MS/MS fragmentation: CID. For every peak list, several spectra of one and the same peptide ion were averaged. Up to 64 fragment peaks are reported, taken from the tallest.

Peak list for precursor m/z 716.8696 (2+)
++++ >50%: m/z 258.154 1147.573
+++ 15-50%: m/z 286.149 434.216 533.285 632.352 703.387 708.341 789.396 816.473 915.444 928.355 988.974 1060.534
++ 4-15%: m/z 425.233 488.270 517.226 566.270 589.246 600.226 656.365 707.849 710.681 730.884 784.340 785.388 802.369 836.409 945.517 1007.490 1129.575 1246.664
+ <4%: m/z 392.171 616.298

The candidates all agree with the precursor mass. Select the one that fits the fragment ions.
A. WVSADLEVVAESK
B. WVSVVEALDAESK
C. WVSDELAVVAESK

C

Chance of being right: 0.99
Fragment assignments: 258.15 is a2+, 286.15 is b2+, 434.22 is y4+, 533.29 is y5+, 632.35 is y6+, 703.39 is y7+, 707.85 is prec-H2O++, 708.34 is prec-NH3++, 816.47 is y8+, 945.52 is y9+, 1060.53 is y10+, 1129.58 is y11-H2O+, 1147.57 is y11+, 1246.66 is y12+